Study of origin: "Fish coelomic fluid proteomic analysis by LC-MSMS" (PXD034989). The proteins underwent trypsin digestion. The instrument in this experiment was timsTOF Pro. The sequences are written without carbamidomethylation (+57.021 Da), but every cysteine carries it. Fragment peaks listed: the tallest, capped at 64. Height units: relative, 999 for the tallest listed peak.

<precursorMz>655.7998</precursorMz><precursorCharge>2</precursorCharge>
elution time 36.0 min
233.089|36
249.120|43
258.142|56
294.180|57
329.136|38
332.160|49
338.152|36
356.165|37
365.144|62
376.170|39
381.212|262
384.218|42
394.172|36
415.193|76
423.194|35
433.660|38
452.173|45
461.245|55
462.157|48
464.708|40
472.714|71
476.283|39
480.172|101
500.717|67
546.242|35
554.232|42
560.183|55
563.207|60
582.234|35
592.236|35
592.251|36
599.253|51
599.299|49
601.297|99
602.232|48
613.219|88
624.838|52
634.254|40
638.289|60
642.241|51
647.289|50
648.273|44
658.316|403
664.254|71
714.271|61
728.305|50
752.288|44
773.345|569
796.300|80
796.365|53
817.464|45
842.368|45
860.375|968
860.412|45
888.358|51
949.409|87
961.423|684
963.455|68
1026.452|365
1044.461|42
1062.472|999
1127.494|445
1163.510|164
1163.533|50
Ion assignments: 294.180 (y2 +FK); 381.212 (y3 +S); 601.297 (y5 +GY); 658.316 (y6 +G); 773.345 (y7 +D); 860.375 (y8 +S); 961.423 (y9 +T); 1062.472 (y10 +T); 1163.510 (y11 +T); 249.120 (b2 +FT); 842.368 (y8-H2O); 1044.461 (y10-H2O); 332.160 (b3-H2O); 647.289 (prec-NH3++); 365.144 (internal GGYS)
Possible identities:
1) FTTTSDGGYSFK 0.99
PTMs: none
Calculated monoisotopic mass: 1309.5826 Da
Precursor error: +1.8 ppm
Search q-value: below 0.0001
Observed mass: 1309.585 Da
Order not shown by the fragments: G8-Y9, F11-K12